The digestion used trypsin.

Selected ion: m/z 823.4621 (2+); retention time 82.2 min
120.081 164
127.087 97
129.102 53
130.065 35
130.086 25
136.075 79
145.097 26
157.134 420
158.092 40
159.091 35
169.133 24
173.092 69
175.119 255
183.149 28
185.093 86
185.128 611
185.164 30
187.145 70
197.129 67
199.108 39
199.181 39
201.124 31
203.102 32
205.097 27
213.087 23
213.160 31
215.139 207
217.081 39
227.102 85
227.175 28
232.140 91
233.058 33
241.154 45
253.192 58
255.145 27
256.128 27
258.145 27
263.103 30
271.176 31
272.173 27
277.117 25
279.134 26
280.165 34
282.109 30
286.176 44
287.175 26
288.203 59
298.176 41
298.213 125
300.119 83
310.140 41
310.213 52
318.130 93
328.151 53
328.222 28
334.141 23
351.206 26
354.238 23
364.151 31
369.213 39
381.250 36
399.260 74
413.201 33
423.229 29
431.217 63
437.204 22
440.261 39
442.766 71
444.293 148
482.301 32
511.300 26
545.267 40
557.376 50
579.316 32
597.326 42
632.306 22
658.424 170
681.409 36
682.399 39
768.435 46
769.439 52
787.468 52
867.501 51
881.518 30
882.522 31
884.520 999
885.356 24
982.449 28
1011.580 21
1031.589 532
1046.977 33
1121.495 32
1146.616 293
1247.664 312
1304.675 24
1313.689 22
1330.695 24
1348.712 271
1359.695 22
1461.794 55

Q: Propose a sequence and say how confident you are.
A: ALLTTDFPETIGVLR
Estimated confidence: 99%

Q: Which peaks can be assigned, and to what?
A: 120.081 [Imm-F]; 157.134 [a2]; 158.092 [y1-NH3]; 175.119 [y1]; 185.093 [int(TT-H2O)]; 185.128 [b2]; 185.164 [int(VL-CO)]; 187.145 [int(LT-CO)]; 197.129 [int(LT-H2O)]; 199.108 [int(PE-CO)]; 199.181 [int(LL-CO)]; 203.102 [int(TT)]; 213.160 [int(VL)]; 215.139 [int(LT)]; 217.081 [int(TD)]; 227.102 [int(PE)]; 227.175 [int(LL)]; 263.103 [int(DF)]; 271.176 [y2-NH3]; 288.203 [y2]; 298.213 [b3]; 300.119 [int(TTD-H2O)]; 310.140 [int(PET-H2O)]; 310.213 [int(LLT-H2O)]; 318.130 [int(TTD)]; 328.151 [int(PET)]; 328.222 [int(LLT)]; 364.151 [int(TDF)]; 381.250 [b4-H2O]; 399.260 [b4]; 431.217 [int(LTTD)]; 442.766 [y8 2+]; 444.293 [y4]; 482.301 [b5-H2O]; 557.376 [y5]; 597.326 [b6-H2O]; 658.424 [y6]; 787.468 [y7]; 867.501 [y8-NH3]; 884.520 [y8]; 1031.589 [y9]; 1146.616 [y10]; 1247.664 [y11]; 1330.695 [y12-H2O]; 1348.712 [y12]; 1461.794 [y13]